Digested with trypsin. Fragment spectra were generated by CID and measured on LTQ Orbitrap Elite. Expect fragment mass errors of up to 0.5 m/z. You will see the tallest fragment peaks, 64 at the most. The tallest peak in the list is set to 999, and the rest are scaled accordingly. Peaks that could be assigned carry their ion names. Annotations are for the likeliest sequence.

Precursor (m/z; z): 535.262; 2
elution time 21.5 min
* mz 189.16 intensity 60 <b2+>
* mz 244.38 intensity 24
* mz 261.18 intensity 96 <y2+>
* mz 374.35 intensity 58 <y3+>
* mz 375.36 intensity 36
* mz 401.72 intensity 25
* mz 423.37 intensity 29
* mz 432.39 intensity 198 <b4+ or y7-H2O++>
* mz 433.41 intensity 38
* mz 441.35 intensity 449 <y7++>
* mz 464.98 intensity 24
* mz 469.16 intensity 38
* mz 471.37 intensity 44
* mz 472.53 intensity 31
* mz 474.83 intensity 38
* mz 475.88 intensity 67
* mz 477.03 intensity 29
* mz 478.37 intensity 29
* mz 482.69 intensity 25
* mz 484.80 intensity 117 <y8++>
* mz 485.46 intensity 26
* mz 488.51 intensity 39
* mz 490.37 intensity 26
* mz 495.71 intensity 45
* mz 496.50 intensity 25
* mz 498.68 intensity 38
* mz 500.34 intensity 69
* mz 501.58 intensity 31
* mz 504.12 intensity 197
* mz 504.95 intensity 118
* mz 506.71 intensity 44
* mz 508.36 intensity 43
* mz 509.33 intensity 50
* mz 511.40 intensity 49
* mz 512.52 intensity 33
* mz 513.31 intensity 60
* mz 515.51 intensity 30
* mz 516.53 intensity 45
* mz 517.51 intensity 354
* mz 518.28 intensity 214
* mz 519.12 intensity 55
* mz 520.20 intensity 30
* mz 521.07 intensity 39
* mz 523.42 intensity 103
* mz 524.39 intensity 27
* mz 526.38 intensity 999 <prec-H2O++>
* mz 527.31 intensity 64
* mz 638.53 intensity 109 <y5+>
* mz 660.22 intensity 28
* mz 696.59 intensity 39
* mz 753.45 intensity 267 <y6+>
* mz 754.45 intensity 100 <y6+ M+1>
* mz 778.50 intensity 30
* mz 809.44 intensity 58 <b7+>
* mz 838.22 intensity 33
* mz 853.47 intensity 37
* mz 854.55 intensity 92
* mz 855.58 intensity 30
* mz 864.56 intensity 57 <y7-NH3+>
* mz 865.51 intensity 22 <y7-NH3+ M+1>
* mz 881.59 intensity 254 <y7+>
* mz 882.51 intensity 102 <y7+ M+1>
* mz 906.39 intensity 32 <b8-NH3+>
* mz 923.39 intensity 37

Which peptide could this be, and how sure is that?
TSQDTYINK, probability 99%

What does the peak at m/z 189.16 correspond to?
Ion b2+ is the peak at m/z 189.16: the first 2 residues (TS), charge 1+.

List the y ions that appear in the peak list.
y2, y3, y5, y6, y7 and y8.

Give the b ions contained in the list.
b2 and b7.

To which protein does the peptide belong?
Chromosome partition protein Smc (smc, A0AB74R098), residues 934 to 942.